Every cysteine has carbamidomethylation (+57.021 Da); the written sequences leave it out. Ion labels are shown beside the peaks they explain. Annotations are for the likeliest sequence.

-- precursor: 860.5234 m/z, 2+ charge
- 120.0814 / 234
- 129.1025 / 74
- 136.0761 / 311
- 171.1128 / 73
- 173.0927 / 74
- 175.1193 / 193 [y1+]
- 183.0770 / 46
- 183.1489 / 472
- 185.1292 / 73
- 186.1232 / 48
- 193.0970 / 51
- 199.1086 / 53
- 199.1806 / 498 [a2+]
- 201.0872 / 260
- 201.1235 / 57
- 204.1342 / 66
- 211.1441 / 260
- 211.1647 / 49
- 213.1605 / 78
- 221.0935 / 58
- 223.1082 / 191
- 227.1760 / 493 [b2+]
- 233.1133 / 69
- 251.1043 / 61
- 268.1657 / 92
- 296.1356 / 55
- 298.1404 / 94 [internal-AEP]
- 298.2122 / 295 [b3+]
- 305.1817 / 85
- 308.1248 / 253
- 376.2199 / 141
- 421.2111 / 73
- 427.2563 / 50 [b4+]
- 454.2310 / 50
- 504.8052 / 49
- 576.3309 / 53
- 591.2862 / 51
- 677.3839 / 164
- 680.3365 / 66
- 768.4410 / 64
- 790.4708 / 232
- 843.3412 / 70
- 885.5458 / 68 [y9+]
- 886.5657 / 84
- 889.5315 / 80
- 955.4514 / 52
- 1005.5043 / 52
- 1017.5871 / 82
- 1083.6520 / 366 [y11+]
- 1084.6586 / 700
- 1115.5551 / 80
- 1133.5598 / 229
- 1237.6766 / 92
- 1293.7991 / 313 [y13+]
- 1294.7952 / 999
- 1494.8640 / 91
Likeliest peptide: IIAEPLPTGLGTLVAVR
Assignment confidence: 0.90
Other contenders: n/a
Modified residues: none | Calculated monoisotopic mass: 1719.0295 Da | Error: +1.6 ppm | Backbone bonds with an ion: 6 of 16 | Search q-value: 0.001 | Measured neutral mass: 1719.032 Da | Residues whose order the peaks leave open: P5-L6, P7-T8, G9-V16
Probable co-eluting peptide: EAAATVHPDLQPLGYQVLTSIATGK [z=3] - 201.0872 is b2+, 204.1342 is y2+, 305.1817 is y3+, 376.2199 is y4+, 677.3839 is y7+, 680.3365 is b7+, 790.4708 is y8+, 889.5315 is y9+, 1005.5043 is b10+, 1133.5598 is b11+, 1237.6766 is y12+

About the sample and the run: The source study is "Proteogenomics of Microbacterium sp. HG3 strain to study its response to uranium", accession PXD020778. Taxon: Microbacterium sp. Sample details: strain: HG3. Digestion: trypsin. MS instrument: Q Exactive HF.